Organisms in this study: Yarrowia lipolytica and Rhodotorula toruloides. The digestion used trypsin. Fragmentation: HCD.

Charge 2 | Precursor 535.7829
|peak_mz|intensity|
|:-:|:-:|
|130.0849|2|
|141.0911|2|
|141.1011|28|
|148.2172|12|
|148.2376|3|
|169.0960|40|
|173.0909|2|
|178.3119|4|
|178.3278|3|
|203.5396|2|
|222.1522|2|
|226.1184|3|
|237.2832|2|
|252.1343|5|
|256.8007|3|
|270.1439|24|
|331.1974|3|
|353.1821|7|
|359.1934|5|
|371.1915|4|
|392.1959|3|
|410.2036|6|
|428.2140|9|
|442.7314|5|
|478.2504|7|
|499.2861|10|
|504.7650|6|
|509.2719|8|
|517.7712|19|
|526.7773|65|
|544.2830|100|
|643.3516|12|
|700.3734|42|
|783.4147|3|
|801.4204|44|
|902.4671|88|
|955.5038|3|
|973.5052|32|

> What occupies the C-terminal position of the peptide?
Arginine, R.

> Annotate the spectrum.
y5 544.2830
y9 902.4671
precursor-H2O 2+ 526.7773
y8 801.4204
y7 700.3734
b2 169.0960
y10 973.5052
a2 141.1011
b3 270.1439
y6 643.3516
b5 428.2140
b6-H2O 509.2719
b4-H2O 353.1821
y10-H2O 2+ 478.2504
b5-H2O 410.2036
b3-H2O 252.1343
y9-H2O 2+ 442.7314
int(TTGV) 359.1934
b4 371.1915
y8-H2O 783.4147
int(PQ) 226.1184
int(AT) 173.0909

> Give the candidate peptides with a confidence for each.
PATTGVPQGSR - 0.99

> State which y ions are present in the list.
y5, y6, y7, y8, y9 and y10.

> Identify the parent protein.
RuvB-like helicase (RHTO0S_23e01772g, A0A061BGR7, Rhodotorula toruloides), residues 2 to 12; number of other genes with the same peptide: 1.

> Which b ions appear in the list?
b2, b3, b4 and b5.

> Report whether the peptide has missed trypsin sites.
None.